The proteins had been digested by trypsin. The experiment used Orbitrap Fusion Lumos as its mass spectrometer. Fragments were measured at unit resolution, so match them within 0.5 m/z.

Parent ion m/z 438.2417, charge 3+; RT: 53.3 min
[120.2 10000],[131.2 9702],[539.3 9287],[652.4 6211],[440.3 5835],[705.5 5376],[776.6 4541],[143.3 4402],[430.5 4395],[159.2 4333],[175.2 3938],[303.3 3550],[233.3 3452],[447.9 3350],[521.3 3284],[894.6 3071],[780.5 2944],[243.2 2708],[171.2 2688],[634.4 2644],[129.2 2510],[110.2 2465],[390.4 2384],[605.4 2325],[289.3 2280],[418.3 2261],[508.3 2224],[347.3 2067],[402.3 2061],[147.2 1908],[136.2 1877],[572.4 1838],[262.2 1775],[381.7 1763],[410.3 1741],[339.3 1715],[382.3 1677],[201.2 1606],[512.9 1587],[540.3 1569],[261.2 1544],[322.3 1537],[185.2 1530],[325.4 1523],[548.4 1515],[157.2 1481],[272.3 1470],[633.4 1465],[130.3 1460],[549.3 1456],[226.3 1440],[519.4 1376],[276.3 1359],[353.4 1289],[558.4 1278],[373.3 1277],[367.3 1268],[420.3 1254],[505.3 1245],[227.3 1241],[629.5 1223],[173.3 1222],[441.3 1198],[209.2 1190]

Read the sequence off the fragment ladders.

The 3+ precursor at m/z 438.2417 corresponds to a neutral mass of 1311.703 Da.

y ions: C-terminus first, starting mass water plus a proton (19.018):
y1 175.2: +156.2 = R
y2 303.3: +128.1 = K/Q
y3 440.3: +137.0 = H
y4 539.3: +99.0 = V
y5 652.4: +113.1 = L/I
y6 780.5: +128.1 = K/Q
y7 894.6: +114.1 = N
Step from the last y ion to MH+: 418.1 = residues left unassigned

b ions: N-terminus first, starting mass one proton (1.007):
b2 159.2: +158.2 = perhaps A + S, or G + T (order unknown)
b3 272.3: +113.1 = L/I

Given the precursor mass, the b ion at 272.3 and the y ion at 894.6 break bonds that are 146.8 apart: F

Result: {158.2}LFN(K/Q)LVH(K/Q)R, incomplete where a mass is shown. I and L are not distinguished.

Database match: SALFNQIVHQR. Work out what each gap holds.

158.2 = SA (calculated 158.069)
Total: 1311.705 Da calculated, 1311.703 Da from the precursor.

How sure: 99%
Peaks accounted for: 175.2 is y1; 303.3 is y2; 440.3 is y3; 539.3 is y4; 652.4 is y5; 780.5 is y6; 894.6 is y7; 447.9 is y7(2+); 159.2 is b2; 272.3 is b3; 157.2 is y1-18; 322.3 is b6-18(2+); 131.2 is a2; 521.3 is y8(2+) or y4-18; 110.2 is imm H; 120.2 is imm F; 441.3 is y3 13C; 540.3 is y4 13C